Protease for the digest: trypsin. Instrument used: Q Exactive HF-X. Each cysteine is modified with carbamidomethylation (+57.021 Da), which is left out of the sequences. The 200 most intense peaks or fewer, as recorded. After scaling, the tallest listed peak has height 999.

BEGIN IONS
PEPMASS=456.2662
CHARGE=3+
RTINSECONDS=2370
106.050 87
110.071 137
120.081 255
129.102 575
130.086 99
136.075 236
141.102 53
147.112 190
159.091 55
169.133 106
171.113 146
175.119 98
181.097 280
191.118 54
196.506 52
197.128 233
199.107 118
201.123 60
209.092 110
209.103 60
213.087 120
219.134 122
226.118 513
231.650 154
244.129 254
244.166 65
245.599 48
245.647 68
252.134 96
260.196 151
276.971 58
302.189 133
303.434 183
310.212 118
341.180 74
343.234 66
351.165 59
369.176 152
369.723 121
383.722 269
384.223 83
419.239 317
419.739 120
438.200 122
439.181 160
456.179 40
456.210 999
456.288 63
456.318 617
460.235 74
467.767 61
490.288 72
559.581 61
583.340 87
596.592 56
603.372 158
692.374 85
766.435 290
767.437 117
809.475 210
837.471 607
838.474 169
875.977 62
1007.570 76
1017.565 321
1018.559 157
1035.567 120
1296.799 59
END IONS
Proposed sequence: RHPVLYAPTILS - high, 99%
PTMs: none
Elemental formula: C64H103N17O16
Matched intensity: 35%
Bond coverage: 8 of 11
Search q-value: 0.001
Specificity: one end was not made by the enzyme
Fragment assignments: y1 = 106.050 | y2 = 219.134 | b4 = 490.288 | b4^2 = 245.647 | b5 = 603.372 | b5^2 = 302.189 | b6 = 766.435 | b6^2 = 383.722 | b7 = 837.471 | b7^2 = 419.239 | b8^2 = 467.767 | b9 = 1035.567 | y2-H2O = 201.123 | y6-H2O = 583.340 | b9-H2O = 1017.565 | a7 = 809.475 | internal-PVL = 310.212 | imm H = 110.071 | imm Y = 136.075 | b6^2+i = 384.223 | b7^2+i = 419.739 | b6+i = 767.437 | b7+i = 838.474